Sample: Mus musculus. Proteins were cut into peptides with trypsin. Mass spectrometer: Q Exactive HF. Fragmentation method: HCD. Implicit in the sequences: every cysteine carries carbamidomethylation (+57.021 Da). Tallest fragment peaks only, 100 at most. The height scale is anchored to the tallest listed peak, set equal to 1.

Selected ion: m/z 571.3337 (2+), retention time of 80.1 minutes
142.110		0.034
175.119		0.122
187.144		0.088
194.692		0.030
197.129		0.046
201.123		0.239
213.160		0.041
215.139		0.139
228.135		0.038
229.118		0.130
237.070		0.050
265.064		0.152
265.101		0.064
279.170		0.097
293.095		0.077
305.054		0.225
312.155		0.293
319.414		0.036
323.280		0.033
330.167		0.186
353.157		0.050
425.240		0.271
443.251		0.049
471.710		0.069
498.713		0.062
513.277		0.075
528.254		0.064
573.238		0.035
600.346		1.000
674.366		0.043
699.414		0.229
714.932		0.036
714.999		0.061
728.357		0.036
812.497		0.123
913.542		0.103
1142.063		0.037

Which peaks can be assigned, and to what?
175.119 = y1, 187.144 = int. IT-CO, 197.129 = int. VP, 201.123 = a2, 213.160 = int. LV, 215.139 = int. IT, 229.118 = b2, 312.155 = b3-H2O, 330.167 = b3, 425.240 = b4-H2O, 443.251 = b4, 600.346 = y6, 699.414 = y7, 812.497 = y8, 913.542 = y9

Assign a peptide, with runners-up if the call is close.
DITLVPGTLGR
Assignment confidence: 99%

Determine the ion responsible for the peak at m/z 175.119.
The peak at m/z 175.119 belongs to y1, i.e. the last residue (R), charge 1+.

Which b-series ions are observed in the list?
b2, b3 and b4.

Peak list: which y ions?
y1, y6, y7, y8 and y9.

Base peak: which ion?
m/z 600.346 is due to y6, that is, the last 6 residues (PGTLGR), charge 1+.